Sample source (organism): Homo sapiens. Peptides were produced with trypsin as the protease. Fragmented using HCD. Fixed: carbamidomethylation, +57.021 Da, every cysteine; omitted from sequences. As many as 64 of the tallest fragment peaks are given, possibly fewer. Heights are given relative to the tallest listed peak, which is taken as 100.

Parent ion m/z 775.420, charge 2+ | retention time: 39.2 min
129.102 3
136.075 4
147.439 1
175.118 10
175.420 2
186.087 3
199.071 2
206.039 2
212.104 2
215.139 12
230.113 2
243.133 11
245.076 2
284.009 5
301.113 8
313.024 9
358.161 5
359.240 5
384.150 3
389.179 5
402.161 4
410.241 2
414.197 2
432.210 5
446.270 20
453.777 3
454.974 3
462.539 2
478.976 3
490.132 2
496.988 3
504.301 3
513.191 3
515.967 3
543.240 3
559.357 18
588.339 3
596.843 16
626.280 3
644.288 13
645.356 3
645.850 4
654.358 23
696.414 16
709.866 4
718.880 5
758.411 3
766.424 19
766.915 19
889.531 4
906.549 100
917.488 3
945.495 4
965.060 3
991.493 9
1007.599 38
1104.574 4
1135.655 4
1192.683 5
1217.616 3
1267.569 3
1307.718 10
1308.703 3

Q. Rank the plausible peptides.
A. LEDGQTPLHLSALR (prob. 0.99)

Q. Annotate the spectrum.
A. y1 175.118, int GQ 186.087, int QT-H2O 212.104, a2 215.139, int QT 230.113, b2 243.133, int ED 245.076, int DGQ 301.113, b3 358.161, y3 359.240, int DGQT 402.161, y4 446.270, y8++ 453.777, y9++ 504.301, b5 543.240, y5 559.357, y11++ 596.843, b6-H2O 626.280, b6 644.288, y12-H2O++ 645.356, y12-NH3++ 645.850, y12++ 654.358, y6 696.414, y13-H2O++ 709.866, y13++ 718.880, parent-H2O++ 766.424, parent-NH3++ 766.915, y8-NH3 889.531, y8 906.549, b9 991.493, y9 1007.599, b10 1104.574, y10 1135.655, y11 1192.683, y12 1307.718

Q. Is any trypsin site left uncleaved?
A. No, none.

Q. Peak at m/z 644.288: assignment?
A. For m/z 644.288, the assignment is b6: the first 6 residues (LEDGQT), charge 1+.

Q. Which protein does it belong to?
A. Ankyrin repeat and SOCS box protein 7 (ASB7, Q9H672), residues 211 to 224.

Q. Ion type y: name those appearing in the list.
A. y1, y3, y4, y5, y6, y8, y9, y10, y11, y12 and y13.